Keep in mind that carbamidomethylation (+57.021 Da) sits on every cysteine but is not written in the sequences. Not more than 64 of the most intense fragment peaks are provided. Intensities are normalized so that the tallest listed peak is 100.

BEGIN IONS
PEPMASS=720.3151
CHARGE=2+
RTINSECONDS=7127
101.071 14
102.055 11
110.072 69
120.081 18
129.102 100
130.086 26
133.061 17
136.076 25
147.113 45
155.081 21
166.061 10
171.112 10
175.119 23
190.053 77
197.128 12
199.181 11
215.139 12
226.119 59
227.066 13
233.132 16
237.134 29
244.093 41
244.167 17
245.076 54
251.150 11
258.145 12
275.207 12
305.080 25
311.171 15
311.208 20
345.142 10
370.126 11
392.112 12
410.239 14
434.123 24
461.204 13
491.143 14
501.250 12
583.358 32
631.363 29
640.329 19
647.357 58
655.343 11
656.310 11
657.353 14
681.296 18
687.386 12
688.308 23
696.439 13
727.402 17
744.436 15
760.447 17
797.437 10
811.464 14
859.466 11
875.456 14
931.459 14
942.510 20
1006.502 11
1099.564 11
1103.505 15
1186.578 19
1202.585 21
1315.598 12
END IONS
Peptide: (ac)-M(ox)DEM(ox)DLPQMKK (about even) / (ac)-M(ox)DEMDLPQM(ox)KK (about even)
These differ only in where the modification sits.
Protein's organism: Danio rerio | Observed mass: 1438.616 Da
Peak identities (best match):
- 147.113: y1
- 275.207: y2
- 631.363: y5
- 744.436: y6
- 859.466: y7
- 1006.502: y8
- 190.053: b1
- 305.080: b2
- 434.123: b3
- 129.102: y1-H2O
- 130.086: y1-NH3
- 942.510: y8-CH4SO
- 1186.578: y10-CH4SO
- 370.126: b3-CH4SO
- 101.071: immonium Q
- 102.055: immonium E

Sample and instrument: The sample analysed here came from Danio rerio. Sample details: material: whole brain homogenate. The protein sample was treated with trypsin for digestion. Run on Q Exactive.